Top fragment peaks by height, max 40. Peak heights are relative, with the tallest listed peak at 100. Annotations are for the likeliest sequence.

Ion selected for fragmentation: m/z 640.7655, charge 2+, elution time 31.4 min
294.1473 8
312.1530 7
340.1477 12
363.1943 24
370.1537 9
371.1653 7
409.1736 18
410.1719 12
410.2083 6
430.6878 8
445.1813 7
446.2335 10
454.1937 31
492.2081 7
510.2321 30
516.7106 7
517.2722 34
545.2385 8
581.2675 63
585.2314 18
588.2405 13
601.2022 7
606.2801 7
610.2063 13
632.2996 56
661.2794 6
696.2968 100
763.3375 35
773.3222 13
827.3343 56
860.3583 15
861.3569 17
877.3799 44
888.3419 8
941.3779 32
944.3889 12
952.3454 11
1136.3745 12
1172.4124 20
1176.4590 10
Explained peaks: 312.1530 [a3]; 340.1477 [b3]; 363.1943 [y3]; 446.2335 [y4-CH4SO]; 454.1937 [b4]; 510.2321 [y4]; 517.2722 [y5-CH4SO]; 581.2675 [y5]; 585.2314 [b5]; 632.2996 [y6-CH4SO]; 696.2968 [y6]; 763.3375 [y7-CH4SO]; 827.3343 [y7]; 877.3799 [y8-CH4SO]; 941.3779 [y8]
Match: [Gln->pyro-Glu]-QEVNMDAM[Oxidation]STR (99%)
Modifications: cyclisation to pyroglutamate on the N-terminus and oxidation on M8; Chemical formula: C49H81N15O21S2; Theoretical neutral mass: 1279.5173 Da; Explained intensity: 68%; Backbone bonds with an ion: 6 of 10; Precursor neutral mass: 1279.516 Da

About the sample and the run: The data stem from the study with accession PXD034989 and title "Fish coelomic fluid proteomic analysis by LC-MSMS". Proteolytic enzyme: trypsin. Tandem mass spectra were obtained on timsTOF Pro.